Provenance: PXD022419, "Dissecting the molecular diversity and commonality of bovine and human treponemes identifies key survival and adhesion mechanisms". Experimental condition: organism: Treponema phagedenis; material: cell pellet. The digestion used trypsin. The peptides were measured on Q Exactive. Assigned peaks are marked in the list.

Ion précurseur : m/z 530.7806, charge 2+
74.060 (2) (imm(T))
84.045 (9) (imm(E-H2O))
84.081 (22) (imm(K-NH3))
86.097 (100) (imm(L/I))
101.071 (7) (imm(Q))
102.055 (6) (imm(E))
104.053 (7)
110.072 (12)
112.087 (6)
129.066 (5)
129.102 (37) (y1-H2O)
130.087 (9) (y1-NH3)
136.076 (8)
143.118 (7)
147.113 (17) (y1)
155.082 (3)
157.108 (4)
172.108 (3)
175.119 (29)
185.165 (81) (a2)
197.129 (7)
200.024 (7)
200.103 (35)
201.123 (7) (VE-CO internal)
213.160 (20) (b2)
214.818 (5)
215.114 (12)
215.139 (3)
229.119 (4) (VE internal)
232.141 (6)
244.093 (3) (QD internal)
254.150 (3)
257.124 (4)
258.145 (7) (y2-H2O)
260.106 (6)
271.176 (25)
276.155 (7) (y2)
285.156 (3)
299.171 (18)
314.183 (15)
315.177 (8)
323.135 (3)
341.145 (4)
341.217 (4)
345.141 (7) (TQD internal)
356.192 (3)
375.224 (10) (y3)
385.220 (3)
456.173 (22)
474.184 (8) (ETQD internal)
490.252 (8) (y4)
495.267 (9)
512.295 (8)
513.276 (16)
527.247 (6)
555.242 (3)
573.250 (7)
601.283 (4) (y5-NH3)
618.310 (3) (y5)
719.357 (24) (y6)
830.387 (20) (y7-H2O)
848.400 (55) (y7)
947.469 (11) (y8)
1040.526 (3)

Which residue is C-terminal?
K, that is, lysine.

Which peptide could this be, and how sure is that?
{"LVETQDVEK": "99%"}

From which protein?
FMN-binding protein (FUT82_07585, A0A0B7GYC1, Treponema phagedenis), residues 115 to 123.